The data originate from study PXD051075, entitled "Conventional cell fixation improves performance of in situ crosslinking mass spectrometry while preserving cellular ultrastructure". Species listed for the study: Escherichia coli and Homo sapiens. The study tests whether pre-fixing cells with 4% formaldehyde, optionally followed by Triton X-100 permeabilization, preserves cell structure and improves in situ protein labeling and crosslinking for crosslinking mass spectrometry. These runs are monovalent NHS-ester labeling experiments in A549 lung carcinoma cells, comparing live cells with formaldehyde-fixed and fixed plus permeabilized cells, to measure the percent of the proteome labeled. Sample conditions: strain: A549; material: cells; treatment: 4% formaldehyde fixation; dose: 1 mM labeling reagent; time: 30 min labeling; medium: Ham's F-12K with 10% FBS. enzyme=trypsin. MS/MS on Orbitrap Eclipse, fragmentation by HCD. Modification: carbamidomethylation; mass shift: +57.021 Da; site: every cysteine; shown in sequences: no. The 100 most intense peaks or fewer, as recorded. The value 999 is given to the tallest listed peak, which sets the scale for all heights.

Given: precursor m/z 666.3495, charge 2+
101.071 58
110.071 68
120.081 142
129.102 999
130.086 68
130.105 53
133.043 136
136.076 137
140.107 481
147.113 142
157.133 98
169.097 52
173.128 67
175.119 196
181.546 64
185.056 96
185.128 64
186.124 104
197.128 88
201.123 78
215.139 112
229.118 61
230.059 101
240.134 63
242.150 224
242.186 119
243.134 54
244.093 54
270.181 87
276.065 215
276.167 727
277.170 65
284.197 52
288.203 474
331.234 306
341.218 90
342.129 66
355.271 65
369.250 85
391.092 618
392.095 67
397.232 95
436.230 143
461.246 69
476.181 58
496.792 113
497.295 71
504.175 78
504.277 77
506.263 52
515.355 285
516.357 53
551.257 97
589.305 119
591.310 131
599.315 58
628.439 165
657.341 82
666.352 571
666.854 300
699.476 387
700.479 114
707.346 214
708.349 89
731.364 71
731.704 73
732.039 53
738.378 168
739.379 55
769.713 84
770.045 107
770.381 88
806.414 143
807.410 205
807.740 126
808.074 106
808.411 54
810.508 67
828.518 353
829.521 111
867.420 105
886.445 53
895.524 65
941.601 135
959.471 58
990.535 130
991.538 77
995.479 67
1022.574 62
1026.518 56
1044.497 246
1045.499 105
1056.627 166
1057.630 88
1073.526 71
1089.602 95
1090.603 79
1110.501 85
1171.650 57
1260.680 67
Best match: CDDLEALK(prop)K(prop)K 0.90
Mods: propionylation on K8 and propionylation on K9
Molecular formula: C57H98N14O20S
Mass error: +3.1 ppm
Matched intensity: 35%
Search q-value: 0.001
From protein: Integrin beta-1 (ITGB1, P05556)
Protein positions: 64-73
Taxon: Homo sapiens
Observed mass: 1330.684 Da
Fragment ions: 147.11 [y1 +K] | 331.23 [y2 +K(prop)] | 515.36 [y3 +K(prop)] | 628.44 [y4 +L] | 699.48 [y5 +A] | 828.52 [y6 +E] | 941.60 [y7 +L] | 1056.63 [y8 +D] | 1171.65 [y9 +D] | 276.07 [b2 +CD] | 391.09 [b3 +D] | 504.18 [b4 +L] | 129.10 [y1-H2O] | 130.09 [y1-NH3] | 810.51 [y6-H2O] | 133.04 [a1] | 476.18 [a4] | 657.34 [parent-H2O++] | 369.25 [internal ALK(prop)] | 130.11 [y1-H2O isotope] | 392.10 [b3 isotope] | 516.36 [y3 isotope] | 700.48 [y5 isotope] | 829.52 [y6 isotope] | 1057.63 [y8 isotope]